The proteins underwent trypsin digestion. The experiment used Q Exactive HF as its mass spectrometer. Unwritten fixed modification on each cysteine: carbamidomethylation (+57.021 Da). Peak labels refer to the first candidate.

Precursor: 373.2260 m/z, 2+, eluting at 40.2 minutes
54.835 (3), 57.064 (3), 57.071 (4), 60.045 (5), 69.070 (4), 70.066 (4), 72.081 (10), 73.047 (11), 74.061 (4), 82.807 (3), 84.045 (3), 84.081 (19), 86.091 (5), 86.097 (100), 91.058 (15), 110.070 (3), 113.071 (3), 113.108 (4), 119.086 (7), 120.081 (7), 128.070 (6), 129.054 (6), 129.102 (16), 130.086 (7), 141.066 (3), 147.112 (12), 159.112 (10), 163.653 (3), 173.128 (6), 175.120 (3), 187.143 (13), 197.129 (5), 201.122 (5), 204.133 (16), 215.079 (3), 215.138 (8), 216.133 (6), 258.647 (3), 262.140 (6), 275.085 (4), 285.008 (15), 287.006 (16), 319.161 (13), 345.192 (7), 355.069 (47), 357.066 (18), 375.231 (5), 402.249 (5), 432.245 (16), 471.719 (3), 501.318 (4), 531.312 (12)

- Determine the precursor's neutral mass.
  Evaluating 2 × (m/z − 1.00728) gives 744.437 Da.

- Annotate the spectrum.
  - y1+, 147.112
- y2+, 204.133
- y3+, 319.161
- y4+, 432.245
- y5+, 531.312
- b2+, 215.138
- y1-H2O+, 129.102
- y1-NH3+, 130.086
- b2-H2O+, 197.129
- a2+, 187.143
- int(TV-CO), 173.128
- int(TV), 201.122
- Imm-V, 72.081
- Imm-T, 74.061
- Imm-K-NH3, 84.081
- Imm-L/I, 86.097

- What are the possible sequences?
  ITVIDGK 99%

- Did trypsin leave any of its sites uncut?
  There are none.

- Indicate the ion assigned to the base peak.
  m/z 86.097, ion Imm-L/I, the immonium ion of leucine or isoleucine.

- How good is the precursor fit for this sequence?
  A theoretical m/z of 373.2264 puts the error at -0.9 ppm.

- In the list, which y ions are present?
  y1, y2, y3, y4 and y5.